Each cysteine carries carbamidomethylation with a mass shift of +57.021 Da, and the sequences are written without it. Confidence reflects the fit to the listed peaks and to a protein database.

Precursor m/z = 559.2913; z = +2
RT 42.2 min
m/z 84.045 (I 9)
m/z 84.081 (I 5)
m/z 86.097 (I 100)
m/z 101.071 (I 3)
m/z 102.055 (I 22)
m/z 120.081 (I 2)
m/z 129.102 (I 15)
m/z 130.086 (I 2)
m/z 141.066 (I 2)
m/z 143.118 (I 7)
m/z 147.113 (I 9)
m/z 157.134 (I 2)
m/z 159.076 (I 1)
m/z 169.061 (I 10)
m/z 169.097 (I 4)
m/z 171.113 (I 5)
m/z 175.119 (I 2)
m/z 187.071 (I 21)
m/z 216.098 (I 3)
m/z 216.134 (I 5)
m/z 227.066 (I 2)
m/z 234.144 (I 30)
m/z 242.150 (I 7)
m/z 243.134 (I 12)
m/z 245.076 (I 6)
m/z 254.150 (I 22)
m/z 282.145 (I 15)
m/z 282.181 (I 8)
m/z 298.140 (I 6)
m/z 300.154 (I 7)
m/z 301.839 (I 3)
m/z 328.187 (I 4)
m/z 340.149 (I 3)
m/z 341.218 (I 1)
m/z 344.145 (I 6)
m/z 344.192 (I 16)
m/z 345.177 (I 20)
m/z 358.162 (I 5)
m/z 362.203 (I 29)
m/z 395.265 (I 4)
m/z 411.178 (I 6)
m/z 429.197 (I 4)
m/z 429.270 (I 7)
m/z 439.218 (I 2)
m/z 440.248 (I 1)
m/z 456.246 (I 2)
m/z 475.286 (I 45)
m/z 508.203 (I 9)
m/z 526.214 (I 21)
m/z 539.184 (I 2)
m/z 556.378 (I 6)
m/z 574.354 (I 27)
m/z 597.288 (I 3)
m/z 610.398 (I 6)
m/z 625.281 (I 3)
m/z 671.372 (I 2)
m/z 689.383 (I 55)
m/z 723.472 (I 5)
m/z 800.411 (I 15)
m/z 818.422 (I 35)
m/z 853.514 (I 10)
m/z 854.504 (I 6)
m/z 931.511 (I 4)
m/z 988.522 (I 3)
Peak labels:
* 84.045 = immonium E-H2O
* 84.081 = immonium K-NH3
* 86.097 = immonium L/I
* 101.071 = immonium Q
* 102.055 = a1
* 129.102 = y1-H2O
* 130.086 = y1-NH3
* 143.118 = int GL-CO
* 147.113 = y1
* 159.076 = a2
* 169.061 = b2-H2O
* 171.113 = int GL
* 187.071 = b2
* 216.098 = int QS
* 216.134 = y2-H2O
* 227.066 = int ED-H2O
* 234.144 = y2
* 242.150 = int IQ
* 243.134 = int LE
* 245.076 = int ED
* 282.145 = b3-H2O
* 300.154 = b3
* 328.187 = int DVI
* 340.149 = int LED-H2O
* 341.218 = int VIQ
* 344.145 = int EDV
* 344.192 = y3-H2O
* 345.177 = y3-NH3
* 358.162 = int LED
* 362.203 = y3
* 429.197 = b4
* 456.246 = int DVIQ
* 475.286 = y4
* 526.214 = b5-H2O
* 574.354 = y5
* 625.281 = b6-H2O
* 671.372 = y6-H2O
* 689.383 = y6
* 800.411 = y7-H2O
* 818.422 = y7
* 931.511 = y8
* 988.522 = y9
Top candidate: EGLEDVIQSK
How sure: 0.99
Modified residues: none
Elemental formula: C47H80N12O19
Precursor mass error: +1.6 ppm
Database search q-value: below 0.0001
Protein: MEI5 protein (SMACR_08410, A0A8S8ZLR3)
Species: Sordaria macrospora
Measured neutral mass: 1116.568 Da

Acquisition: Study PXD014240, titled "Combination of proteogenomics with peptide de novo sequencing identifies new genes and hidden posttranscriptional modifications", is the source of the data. Origin (species): Sordaria macrospora. Sample conditions: strain: R19027 (wild type); genotype: wild type; genome: PRJNA391581; material: mycelium; time: 7 days; medium: BMM liquid medium; method: trypsin digestion, pH 8. Digest: trypsin.